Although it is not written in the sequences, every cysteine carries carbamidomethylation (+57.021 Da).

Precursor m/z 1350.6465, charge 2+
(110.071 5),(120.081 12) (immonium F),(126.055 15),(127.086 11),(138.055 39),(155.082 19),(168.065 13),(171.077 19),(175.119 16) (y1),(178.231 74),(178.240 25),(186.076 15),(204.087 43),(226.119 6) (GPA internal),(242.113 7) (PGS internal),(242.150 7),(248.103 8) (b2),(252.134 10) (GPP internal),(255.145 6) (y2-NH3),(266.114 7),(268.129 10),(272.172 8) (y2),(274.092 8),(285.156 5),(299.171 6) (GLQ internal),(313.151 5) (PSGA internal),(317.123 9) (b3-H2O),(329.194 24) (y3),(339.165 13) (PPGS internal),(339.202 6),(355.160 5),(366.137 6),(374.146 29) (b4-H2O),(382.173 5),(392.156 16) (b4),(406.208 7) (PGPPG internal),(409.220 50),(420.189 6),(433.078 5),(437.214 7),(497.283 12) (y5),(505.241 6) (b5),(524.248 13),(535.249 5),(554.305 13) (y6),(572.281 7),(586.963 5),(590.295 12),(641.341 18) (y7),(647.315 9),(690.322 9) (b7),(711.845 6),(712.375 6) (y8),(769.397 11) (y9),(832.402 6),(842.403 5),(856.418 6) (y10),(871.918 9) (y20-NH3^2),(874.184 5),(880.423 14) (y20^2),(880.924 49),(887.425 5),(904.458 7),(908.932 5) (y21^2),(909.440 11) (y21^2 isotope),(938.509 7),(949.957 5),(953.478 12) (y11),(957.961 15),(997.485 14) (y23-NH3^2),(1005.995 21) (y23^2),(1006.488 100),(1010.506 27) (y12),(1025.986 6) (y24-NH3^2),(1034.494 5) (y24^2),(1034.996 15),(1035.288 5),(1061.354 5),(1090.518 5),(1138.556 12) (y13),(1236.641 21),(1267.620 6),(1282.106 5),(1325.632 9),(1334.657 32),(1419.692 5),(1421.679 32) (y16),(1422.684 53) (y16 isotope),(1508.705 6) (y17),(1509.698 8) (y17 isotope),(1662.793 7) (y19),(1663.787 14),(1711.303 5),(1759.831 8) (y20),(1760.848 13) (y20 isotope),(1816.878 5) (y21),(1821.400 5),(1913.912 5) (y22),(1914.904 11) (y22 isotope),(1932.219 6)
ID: [+43.0058]-GFSGLQGPPGPPGSPGEQGPSGASGPAGPR (prob. 80%)
Neutral mass: 2699.278 Da

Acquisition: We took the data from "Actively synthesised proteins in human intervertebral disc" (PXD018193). The sample was obtained from Homo sapiens. Recorded for this sample: material: annulus fibrosus; clinical group: adolescent idiopathic scoliosis (young, non-degenerated); treatment: ex vivo explant culture with heavy arginine and lysine in hypoxia (1% oxygen); time: 7 days; medium: arginine- and lysine-free alpha-MEM with 10% dialysed FBS, Arg6 and Lys4. The sample was digested using trypsin. Instrument = Orbitrap Fusion Lumos; fragmentation = HCD.